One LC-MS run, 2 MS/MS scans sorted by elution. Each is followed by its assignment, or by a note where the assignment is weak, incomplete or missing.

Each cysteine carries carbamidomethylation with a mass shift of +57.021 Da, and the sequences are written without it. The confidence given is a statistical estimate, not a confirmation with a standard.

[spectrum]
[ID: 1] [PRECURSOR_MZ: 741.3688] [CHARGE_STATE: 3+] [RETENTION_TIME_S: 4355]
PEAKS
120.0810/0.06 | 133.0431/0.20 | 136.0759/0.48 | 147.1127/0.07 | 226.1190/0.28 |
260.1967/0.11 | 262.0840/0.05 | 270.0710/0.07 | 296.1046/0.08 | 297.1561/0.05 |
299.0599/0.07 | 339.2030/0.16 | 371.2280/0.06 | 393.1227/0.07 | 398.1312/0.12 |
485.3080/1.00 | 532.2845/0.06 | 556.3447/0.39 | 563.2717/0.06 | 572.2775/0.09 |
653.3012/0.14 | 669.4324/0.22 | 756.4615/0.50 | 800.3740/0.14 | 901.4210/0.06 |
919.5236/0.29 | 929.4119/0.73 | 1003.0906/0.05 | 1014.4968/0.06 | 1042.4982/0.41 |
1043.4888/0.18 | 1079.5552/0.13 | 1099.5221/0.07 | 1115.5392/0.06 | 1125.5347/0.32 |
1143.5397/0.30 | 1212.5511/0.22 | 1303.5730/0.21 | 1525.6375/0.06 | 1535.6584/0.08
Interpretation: GN[Ammonia-loss]DQVRFELTCYSLAPQIK, 65%; GNDQ[Ammonia-loss]VRFELTCYSLAPQIK, 5%
Interpreted peaks, assuming the first:
ion	m/z
y4	485.3080
b8	929.4119
y7	756.4615
imm Y	136.0759
b9	1042.4982
y5	556.3447
b10-H2O	1125.5347
b10	1143.5397
y8	919.5236
internal PQ	226.1190
y6	669.4324
b11	1303.5730
imm C(cam)	133.0431
internal PQI	339.2030
b6	653.3012
b7	800.3740
y9	1079.5552
b4	398.1312
y2	260.1967
b10 2+	572.2775
b13-H2O	1535.6584
b3	270.0710
y1	147.1127
a8	901.4210
a9	1014.4968
imm F	120.0810
y3-NH3	371.2280
b10-H2O 2+	563.2717
internal VRFE	532.2845
internal APQ	297.1561
internal TC	262.0840

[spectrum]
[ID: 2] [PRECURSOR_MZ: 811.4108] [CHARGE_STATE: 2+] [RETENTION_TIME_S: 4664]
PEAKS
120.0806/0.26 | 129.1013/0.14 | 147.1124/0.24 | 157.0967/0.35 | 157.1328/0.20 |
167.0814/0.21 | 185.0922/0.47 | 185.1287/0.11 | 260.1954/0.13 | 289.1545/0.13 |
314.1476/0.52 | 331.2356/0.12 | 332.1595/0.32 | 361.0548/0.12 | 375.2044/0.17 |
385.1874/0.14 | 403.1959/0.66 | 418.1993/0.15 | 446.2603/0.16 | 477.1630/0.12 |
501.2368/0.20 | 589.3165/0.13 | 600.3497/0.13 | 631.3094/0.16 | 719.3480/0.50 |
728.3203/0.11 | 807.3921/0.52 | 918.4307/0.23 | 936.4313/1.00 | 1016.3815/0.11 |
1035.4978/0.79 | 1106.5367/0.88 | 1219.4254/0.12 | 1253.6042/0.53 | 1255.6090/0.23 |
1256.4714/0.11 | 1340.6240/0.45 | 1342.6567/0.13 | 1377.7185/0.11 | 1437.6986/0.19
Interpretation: IAPSFAVESME[Methyl]DALK, 90%
Interpreted peaks:
ion	m/z
y8	936.4313
y10	1106.5367
y9	1035.4978
internal APSF	403.1959
y11	1253.6042
y7	807.3921
internal PSF-H2O	314.1476
y13 2+	719.3480
internal PS	185.0922
y12	1340.6240
internal PS-CO	157.0967
internal PSF	332.1595
imm F	120.0806
y1	147.1124
y8-H2O	918.4307
internal PS-H2O	167.0814
a2	157.1328
y13	1437.6986
y4	446.2603
internal PSFAVE	631.3094
y1-H2O	129.1013
y5	589.3165
y2	260.1954
y3	331.2356
internal SME[Methyl]D	477.1630
b2	185.1287

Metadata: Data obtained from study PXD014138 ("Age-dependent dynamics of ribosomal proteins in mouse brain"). Species: Mus musculus. Sample details: strain: CD-1 IGS. Protease: trypsin. The mass spectrometer used for acquisition was Orbitrap Fusion.